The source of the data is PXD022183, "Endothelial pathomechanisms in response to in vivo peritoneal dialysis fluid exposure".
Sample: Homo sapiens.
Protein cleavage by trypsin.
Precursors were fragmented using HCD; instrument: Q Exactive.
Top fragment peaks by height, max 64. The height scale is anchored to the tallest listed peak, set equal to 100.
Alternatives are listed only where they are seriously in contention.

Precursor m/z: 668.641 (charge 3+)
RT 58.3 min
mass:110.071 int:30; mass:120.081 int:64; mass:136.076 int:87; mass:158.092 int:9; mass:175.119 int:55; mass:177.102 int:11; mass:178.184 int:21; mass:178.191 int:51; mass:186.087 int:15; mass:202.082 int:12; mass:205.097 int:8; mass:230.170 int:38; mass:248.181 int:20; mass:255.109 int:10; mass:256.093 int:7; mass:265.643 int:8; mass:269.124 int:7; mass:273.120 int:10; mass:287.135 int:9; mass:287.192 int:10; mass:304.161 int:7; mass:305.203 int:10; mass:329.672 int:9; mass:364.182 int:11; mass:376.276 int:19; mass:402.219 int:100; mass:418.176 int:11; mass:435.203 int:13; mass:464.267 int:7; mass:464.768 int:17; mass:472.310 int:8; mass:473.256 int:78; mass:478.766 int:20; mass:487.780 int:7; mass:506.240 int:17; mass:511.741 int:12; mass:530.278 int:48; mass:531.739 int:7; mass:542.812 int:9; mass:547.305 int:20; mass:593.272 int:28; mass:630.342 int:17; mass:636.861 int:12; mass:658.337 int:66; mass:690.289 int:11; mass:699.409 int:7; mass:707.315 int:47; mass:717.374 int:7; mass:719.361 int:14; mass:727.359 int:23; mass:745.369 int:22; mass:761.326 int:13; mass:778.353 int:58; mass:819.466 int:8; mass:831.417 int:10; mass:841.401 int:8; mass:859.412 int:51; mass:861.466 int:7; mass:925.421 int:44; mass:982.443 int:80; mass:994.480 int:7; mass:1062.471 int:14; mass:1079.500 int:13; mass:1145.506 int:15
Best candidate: [TMT6plex]-GN[Deamidated]AGQSNYGFANSAMER
Estimated confidence: 99%
Mods: a TMT 6/10/11-plex tag on the N-terminus and deamidation on N2; Molecular formula: C80[13C]4H127N24[15N]O30S; Matched intensity: 76%; Protein match: Fatty acid synthase (FASN, P49327); Location: 2027-2043; Observed mass: 2002.901 Da; Order not shown by the fragments: none
Fragment assignments:
mass:110.071 int:30 label:?; mass:120.081 int:64 label:F immonium; mass:136.076 int:87 label:Y immonium; mass:158.092 int:9 label:y1-NH3; mass:175.119 int:55 label:y1; mass:177.102 int:11 label:int(GF-CO); mass:178.184 int:21 label:?; mass:178.191 int:51 label:?; mass:186.087 int:15 label:int(GQ); mass:202.082 int:12 label:int(SN); mass:205.097 int:8 label:int(GF); mass:230.170 int:38 label:intact tag; mass:248.181 int:20 label:?; mass:255.109 int:10 label:int(GQS-H2O); mass:256.093 int:7 label:?; mass:265.643 int:8 label:?; mass:269.124 int:7 label:?; mass:273.120 int:10 label:int(GQS); mass:287.135 int:9 label:y2-NH3; mass:287.192 int:10 label:b1; mass:304.161 int:7 label:y2; mass:305.203 int:10 label:?; mass:329.672 int:9 label:?; mass:364.182 int:11 label:?; mass:376.276 int:19 label:?; mass:402.219 int:100 label:b2; mass:418.176 int:11 label:y3-NH3; mass:435.203 int:13 label:y3; mass:464.267 int:7 label:?; mass:464.768 int:17 label:?; mass:472.310 int:8 label:?; mass:473.256 int:78 label:b3; mass:478.766 int:20 label:?; mass:487.780 int:7 label:?; mass:506.240 int:17 label:y4; mass:511.741 int:12 label:?; mass:530.278 int:48 label:b4; mass:531.739 int:7 label:?; mass:542.812 int:9 label:?; mass:547.305 int:20 label:?; mass:593.272 int:28 label:y5; mass:630.342 int:17 label:a5; mass:636.861 int:12 label:?; mass:658.337 int:66 label:b5; mass:690.289 int:11 label:y6-NH3; mass:699.409 int:7 label:?; mass:707.315 int:47 label:y6; mass:717.374 int:7 label:a6; mass:719.361 int:14 label:?; mass:727.359 int:23 label:b6-H2O; mass:745.369 int:22 label:b6; mass:761.326 int:13 label:y7-NH3; mass:778.353 int:58 label:y7; mass:819.466 int:8 label:?; mass:831.417 int:10 label:a7; mass:841.401 int:8 label:b7-H2O; mass:859.412 int:51 label:b7; mass:861.466 int:7 label:?; mass:925.421 int:44 label:y8; mass:982.443 int:80 label:y9; mass:994.480 int:7 label:?; mass:1062.471 int:14 label:b9-NH3; mass:1079.500 int:13 label:b9; mass:1145.506 int:15 label:y10